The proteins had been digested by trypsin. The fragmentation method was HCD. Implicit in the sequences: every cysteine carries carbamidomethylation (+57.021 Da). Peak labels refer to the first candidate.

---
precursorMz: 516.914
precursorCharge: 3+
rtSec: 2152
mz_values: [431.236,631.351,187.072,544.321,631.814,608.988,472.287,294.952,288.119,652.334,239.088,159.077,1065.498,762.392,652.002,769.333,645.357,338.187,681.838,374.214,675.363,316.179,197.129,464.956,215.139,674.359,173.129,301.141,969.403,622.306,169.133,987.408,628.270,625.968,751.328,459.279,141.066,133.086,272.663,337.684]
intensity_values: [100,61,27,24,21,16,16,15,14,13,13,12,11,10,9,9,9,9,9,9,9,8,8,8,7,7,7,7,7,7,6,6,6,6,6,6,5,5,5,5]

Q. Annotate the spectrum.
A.
  374.214 y3
  431.236 y4
  544.321 y5
  272.663 y5++
  631.351 y6
  316.179 y6++
  762.392 y7
  1065.498 y10
  681.838 y13++
  187.072 b2
  288.119 b3
  622.306 y12-H2O++
  769.333 b8-H2O
  987.408 b10-H2O
  159.077 a2
  169.133 int PV-CO
  197.129 int PV

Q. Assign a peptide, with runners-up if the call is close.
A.
* GETPVN[+0.9840]STMSIGQAR 99%

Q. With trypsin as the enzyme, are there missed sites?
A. No site was missed.

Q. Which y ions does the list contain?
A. y3, y4, y5, y6, y7, y10 and y13.

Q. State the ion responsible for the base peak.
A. The peak at m/z 431.236 is the ion y4, which here means the last 4 residues (GQAR), charge 1+.